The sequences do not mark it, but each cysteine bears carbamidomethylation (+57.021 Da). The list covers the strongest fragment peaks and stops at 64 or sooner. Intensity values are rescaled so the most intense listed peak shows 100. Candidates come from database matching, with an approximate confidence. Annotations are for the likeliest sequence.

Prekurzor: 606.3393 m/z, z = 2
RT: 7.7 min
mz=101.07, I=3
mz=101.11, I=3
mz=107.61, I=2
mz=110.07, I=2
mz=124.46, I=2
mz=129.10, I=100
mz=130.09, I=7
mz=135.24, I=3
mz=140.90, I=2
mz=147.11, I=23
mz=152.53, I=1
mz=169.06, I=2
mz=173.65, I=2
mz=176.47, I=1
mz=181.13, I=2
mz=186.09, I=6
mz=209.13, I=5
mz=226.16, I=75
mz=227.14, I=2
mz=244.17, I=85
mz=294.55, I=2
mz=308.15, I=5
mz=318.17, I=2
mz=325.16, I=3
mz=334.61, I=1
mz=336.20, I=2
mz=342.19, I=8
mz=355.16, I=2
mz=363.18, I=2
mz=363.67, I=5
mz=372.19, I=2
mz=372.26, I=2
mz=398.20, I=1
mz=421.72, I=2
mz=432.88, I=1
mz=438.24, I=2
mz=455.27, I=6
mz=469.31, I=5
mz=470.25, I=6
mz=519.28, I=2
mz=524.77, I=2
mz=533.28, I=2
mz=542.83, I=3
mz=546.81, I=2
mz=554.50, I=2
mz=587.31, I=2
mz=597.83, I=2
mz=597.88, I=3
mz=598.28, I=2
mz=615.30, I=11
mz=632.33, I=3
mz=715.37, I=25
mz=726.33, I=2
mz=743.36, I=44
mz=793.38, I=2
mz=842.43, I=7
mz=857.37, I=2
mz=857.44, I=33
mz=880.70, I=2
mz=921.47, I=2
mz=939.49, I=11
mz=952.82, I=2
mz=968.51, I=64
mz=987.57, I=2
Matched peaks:
101.07 → immonium Q
101.11 → immonium K
129.10 → y1-H2O
130.09 → y1-NH3
147.11 → y1
169.06 → b2-NH3
186.09 → b2
226.16 → y2-H2O
227.14 → y2-NH3
244.17 → y2
308.15 → b5²⁺
325.16 → b3-NH3
342.19 → b3
363.18 → b6-H2O²⁺
363.67 → b6-NH3²⁺
372.19 → b6²⁺
372.26 → y3
438.24 → b4-NH3
455.27 → b4
469.31 → y4
524.77 → b9-NH3²⁺
533.28 → b9²⁺
587.31 → a5
597.83 → precursor-NH3²⁺
598.28 → b5-NH3
615.30 → b5
715.37 → a6
726.33 → b6-NH3
743.36 → b6
968.51 → b8
Proposed sequence: GQRLCQPKPK
Probability correct: 99%
Molecular formula: C51H90N18O14S | Error: +3.0 ppm | Share of listed intensity explained: 81% | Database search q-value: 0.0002 | Precursor neutral mass: 1210.664 Da | Order not fixed by the main ion series: G1-Q2

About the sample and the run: The analysed material came from Mus musculus. Sample conditions: fraction: SAX fraction pH 11. The protease used was trypsin. Ion dissociation was performed by HCD.